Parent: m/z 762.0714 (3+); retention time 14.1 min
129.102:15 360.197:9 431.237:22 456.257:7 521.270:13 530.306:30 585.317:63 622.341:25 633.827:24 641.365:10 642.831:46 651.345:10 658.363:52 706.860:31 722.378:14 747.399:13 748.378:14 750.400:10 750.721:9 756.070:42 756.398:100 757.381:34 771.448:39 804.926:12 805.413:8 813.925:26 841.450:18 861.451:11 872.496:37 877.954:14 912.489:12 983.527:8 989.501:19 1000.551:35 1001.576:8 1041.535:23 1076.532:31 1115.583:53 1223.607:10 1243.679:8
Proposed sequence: RGEIGKAEAEKDQTIQVANAR
Confidence: 0.99
Other contenders: none
Calculated monoisotopic mass: 2283.1931 Da
Precursor mass error: -0.3 ppm
Share of listed intensity explained: 86%
Bonds covered: 13 of 20
Source protein: Band 7 protein (Amuc_0578, B2UPD8)
Species: Akkermansia muciniphila
Assignments:
y3 +NAR: 360.20
y4 +A: 431.24
y5 +V: 530.31
y6 +Q: 658.36
y7 +I: 771.45
y8 +T: 872.50
y9 +Q: 1000.55
y10 +D: 1115.58
y11 +K: 1243.68
y11^2: 622.34
y13^2 +AE: 722.38
b4: 456.26
b6 +GK: 641.37
b8 +AE: 841.45
b9 +A: 912.49
b10 +E: 1041.54
b10^2: 521.27
b11^2 +K: 585.32
b12^2 +D: 642.83
b13^2 +Q: 706.86
b14^2 +T: 757.38
b15^2 +I: 813.93
b16^2 +Q: 877.95
y9-NH3: 983.53
b12-H2O^2: 633.83
b14-H2O^2: 748.38
b15-H2O^2: 804.93
b15-NH3^2: 805.41
precursor-H2O^3: 756.07
precursor-NH3^3: 756.40
Another precursor seems to contribute: AAASFSGANATNNTVK [z=2] - y7 747.40, y10 989.50, y11 1076.53, y12 1223.61

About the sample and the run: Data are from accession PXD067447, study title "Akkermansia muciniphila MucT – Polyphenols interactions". The origin of the sample is Akkermansia muciniphila ATCC BAA-835. The sample: strain: MucT (ATCC BAA-835); material: cells; medium: basal medium; treatment: vehicle control; time: 12 h. Cleavage enzyme: trypsin. Measured on Orbitrap Exploris 480 (HCD).